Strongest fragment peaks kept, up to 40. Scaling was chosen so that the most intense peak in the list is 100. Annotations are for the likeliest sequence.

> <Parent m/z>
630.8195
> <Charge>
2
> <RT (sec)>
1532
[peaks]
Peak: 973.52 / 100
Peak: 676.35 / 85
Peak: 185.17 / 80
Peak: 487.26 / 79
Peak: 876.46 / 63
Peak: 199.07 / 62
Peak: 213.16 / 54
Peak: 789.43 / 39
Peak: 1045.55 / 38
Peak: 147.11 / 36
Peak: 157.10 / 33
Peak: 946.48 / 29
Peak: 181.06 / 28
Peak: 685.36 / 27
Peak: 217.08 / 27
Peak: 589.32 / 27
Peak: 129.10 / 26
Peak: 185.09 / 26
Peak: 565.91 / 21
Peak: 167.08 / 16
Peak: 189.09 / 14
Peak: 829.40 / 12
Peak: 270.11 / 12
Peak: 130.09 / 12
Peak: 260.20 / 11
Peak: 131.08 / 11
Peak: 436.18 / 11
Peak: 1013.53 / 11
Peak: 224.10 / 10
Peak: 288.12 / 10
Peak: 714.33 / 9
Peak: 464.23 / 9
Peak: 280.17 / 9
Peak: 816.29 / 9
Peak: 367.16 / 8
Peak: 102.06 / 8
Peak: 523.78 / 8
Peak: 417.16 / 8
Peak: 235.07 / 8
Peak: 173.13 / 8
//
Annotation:
147.11: y1
260.20: y2
589.32: y5
676.35: y6
789.43: y7
876.46: y8
973.52: y9
487.26: y9++
217.08: b2
288.12: b3
129.10: y1-H2O
130.09: y1-NH3
199.07: b2-H2O
270.11: b3-H2O
367.16: b4-H2O
102.06: a1
189.09: a2
157.10: internal-PS-CO
167.08: internal-PS-H2O
185.09: internal-PS
417.16: internal-SAEE
Sequences that fit:
1. ESAPSLSAEELK (prob. 0.99)
Modified residues: none; Formula: C53H89N13O22; Theoretical neutral mass: 1259.6245 Da; Mass error: -0.1 ppm; Source protein: Sporulation protein (CD630_27170, Q183F0); Species: Clostridioides difficile

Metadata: Source organism: Clostridioides difficile 630. Proteolytic enzyme: trypsin. How were the ions fragmented? By HCD.